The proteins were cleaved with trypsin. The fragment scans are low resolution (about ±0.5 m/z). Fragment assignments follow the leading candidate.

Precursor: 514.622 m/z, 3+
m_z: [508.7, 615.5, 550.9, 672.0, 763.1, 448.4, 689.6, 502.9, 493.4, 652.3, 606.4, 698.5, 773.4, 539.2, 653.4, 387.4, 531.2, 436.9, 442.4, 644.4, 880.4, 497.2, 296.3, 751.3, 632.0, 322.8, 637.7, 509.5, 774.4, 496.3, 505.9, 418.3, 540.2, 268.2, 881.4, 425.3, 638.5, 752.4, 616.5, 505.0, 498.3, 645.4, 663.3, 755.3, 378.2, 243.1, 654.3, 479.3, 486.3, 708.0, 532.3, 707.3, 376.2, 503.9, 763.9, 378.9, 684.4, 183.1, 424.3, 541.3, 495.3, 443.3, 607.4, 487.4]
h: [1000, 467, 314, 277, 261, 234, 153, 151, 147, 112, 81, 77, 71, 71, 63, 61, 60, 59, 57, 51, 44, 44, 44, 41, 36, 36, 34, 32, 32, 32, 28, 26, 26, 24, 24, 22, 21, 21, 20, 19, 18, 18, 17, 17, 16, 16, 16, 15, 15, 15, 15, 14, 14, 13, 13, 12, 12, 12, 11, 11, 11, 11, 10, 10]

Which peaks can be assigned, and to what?
| m/z | ion |
|---|---|
| 508.7 | precursor-H2O^3 |
| 615.5 | y10^2 |
| 550.9 | y9^2 |
| 672.0 | y11^2 |
| 448.4 | y11^3 |
| 689.6 | b12-H2O^2 |
| 493.4 | y8^2 |
| 652.3 | b6-H2O |
| 606.4 | y10-H2O^2 |
| 773.4 | y6 |
| 539.2 | b5-H2O |
| 653.4 | b6-H2O+i |
| 387.4 | y6^2 |
| 531.2 | y4 |
| 436.9 | y7^2 |
| 644.4 | y5 |
| 880.4 | b8-H2O |
| 322.8 | y5^2 |
| 774.4 | y6+i |
| 418.3 | y3 |
| 881.4 | b8-H2O+i |
| 425.3 | b4-NH3 |
| 645.4 | y5+i |
| 532.3 | y4+i |

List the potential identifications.
QALEDLVEILRDK
Reliability: firm, 99%
Alternatives: none

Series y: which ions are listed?
y3, y4, y5, y6, y7, y8, y9, y10 and y11.